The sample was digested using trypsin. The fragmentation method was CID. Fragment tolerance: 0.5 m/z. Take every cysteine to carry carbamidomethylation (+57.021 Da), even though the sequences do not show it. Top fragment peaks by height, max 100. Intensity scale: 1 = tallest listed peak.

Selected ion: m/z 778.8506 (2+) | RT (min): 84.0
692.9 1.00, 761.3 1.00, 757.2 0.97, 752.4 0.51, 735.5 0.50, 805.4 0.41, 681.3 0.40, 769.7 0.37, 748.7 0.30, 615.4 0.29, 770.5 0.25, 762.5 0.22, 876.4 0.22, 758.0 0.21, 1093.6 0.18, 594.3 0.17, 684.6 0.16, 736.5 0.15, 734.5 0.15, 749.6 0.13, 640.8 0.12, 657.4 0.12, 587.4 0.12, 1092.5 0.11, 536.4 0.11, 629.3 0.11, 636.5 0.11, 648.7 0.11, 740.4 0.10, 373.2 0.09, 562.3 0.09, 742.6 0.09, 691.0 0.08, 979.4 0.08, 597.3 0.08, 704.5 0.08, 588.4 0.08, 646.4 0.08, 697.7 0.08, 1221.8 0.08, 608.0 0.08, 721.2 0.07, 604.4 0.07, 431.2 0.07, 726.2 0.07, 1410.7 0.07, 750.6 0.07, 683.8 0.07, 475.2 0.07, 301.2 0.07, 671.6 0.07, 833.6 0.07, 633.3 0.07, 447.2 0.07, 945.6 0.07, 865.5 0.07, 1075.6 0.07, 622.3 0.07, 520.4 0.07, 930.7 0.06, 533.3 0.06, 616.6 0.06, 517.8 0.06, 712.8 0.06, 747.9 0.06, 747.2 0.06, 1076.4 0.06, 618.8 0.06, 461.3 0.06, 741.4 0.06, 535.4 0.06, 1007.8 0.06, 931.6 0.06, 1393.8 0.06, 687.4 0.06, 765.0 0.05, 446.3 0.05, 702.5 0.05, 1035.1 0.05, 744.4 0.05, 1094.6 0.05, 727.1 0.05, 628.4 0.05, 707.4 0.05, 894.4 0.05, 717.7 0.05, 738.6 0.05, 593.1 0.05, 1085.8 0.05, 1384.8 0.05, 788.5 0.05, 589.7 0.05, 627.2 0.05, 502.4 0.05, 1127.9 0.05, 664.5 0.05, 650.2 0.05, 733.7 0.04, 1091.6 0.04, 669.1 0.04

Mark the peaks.
mz,ion
594.3,y5
681.3,y6 +S
752.4,y7 +A
865.5,y8 +I
979.4,y9 +N
1093.6,y10 +N
657.4,y12++ +GY
1384.8,y13 +A
692.9,y13++
805.4,b7
876.4,b8 +A
1410.7,b13
1075.6,y10-H2O
446.3,b4-H2O
1092.5,b10-H2O
769.7,precursor-H2O++
1094.6,y10 isotope

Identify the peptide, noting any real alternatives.
(+43.01)-EAGYNNIASFENGK, highly likely, 85%

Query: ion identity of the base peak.
The peak at m/z 692.9 is the ion y13++, which here means the last 13 residues (AGYNNIASFENGK), charge 2+.

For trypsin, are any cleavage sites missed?
Missed cleavages: none.

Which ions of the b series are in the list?
b7, b8 and b13.

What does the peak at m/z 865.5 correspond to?
m/z: 865.5 | Ion: y8 | Description: the last 8 residues (IASFENGK), charge 1+